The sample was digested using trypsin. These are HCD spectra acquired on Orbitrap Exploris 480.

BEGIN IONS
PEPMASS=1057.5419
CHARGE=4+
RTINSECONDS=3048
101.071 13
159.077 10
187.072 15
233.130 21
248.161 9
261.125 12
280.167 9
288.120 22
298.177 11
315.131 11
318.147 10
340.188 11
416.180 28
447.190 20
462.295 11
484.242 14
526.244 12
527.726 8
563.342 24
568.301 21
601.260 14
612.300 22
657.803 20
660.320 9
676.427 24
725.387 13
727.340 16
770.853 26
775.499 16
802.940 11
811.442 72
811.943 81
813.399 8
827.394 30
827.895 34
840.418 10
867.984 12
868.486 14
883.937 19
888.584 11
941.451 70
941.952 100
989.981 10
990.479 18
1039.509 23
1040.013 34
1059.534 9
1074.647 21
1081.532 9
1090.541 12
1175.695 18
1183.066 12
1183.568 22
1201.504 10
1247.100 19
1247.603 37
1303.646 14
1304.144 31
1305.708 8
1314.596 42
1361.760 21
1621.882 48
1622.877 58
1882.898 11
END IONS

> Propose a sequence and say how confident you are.
SGMHIFEDHFLPEIIDPVTGEQLPYGETGELVITTLTK (prob. 99%)

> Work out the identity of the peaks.
248.16: y2, 462.30: y4, 563.34: y5, 676.43: y6, 775.50: y7, 888.58: y8, 1074.65: y10, 1175.70: y11, 1361.76: y13, 1621.88: y15, 811.44: y15²⁺, 867.98: y16²⁺, 526.24: b5, 527.73: b9²⁺, 601.26: b10²⁺, 1314.60: b11, 657.80: b11²⁺, 770.85: b13²⁺, 827.39: b14²⁺, 883.94: b15²⁺, 941.45: b16²⁺, 989.98: b17²⁺, 660.32: b17³⁺, 1039.51: b18²⁺, 1183.07: b21²⁺, 1247.10: b22²⁺, 1303.65: b23²⁺, 159.08: internal TG, 187.07: internal GE, 233.13: internal PY-CO, 261.13: internal PY, 280.17: internal PVT-H2O, 288.12: internal TGE, 298.18: internal PVT, 315.13: internal GEQ, 318.15: internal PYG, 340.19: internal LPE, 416.18: internal TGEQ, 447.19: internal PYGE, 484.24: internal PVTGE, 568.30: internal PEIID, 612.30: internal PVTGEQ, 101.07: imm(Q), 811.94: y15²⁺+i, 827.90: b14²⁺+i, 868.49: y16²⁺+i, 941.95: b16²⁺+i, 990.48: b17²⁺+i, 1040.01: b18²⁺+i, 1183.57: b21²⁺+i, 1247.60: b22²⁺+i, 1304.14: b23²⁺+i, 1622.88: y15+i

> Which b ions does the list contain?
b5, b9, b10, b11, b13, b14, b15, b16, b17, b18, b21, b22 and b23.